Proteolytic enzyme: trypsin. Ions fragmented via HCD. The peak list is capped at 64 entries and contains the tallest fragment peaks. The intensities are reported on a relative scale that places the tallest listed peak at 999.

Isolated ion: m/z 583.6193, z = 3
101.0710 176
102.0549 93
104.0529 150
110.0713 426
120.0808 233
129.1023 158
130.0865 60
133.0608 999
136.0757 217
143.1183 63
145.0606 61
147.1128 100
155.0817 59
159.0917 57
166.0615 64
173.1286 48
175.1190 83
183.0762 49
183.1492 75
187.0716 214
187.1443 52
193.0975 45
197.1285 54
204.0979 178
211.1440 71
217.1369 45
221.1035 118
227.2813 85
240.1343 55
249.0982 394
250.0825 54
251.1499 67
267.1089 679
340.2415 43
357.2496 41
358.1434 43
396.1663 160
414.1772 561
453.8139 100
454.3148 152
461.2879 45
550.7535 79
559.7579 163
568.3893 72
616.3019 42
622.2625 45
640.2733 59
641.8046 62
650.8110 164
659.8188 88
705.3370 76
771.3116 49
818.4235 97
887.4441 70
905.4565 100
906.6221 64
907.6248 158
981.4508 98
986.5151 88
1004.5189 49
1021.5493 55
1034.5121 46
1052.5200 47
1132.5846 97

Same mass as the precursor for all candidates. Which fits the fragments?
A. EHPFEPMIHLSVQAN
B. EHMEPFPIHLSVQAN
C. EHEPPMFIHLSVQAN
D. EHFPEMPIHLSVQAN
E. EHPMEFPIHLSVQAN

Which one? D, EHFPEMPIHLSVQAN.

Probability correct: 99%
Fragment matches: 133.0608 (y1 +N), 204.0979 (y2 +A), 267.1089 (b2 +EH), 414.1772 (b3 +F), 640.2733 (b5 +PE), 771.3116 (b6 +M), 981.4508 (b8 +PI), 559.7579 (b9(2+) +H), 616.3019 (b10(2+) +L), 659.8188 (b11(2+) +S), 187.0716 (y2-NH3), 249.0982 (b2-H2O), 396.1663 (b3-H2O), 622.2625 (b5-H2O), 550.7535 (b9-H2O(2+)), 650.8110 (b11-H2O(2+)), 102.0549 (a1), 183.1492 (internal PI-CO), 211.1440 (internal PI), 251.1499 (internal IH), 358.1434 (internal PEM), 461.2879 (internal PIHL), 705.3370 (internal PEMPIH), 101.0710 (imm(Q)), 104.0529 (imm(M)), 110.0713 (imm(H)), 120.0808 (imm(F))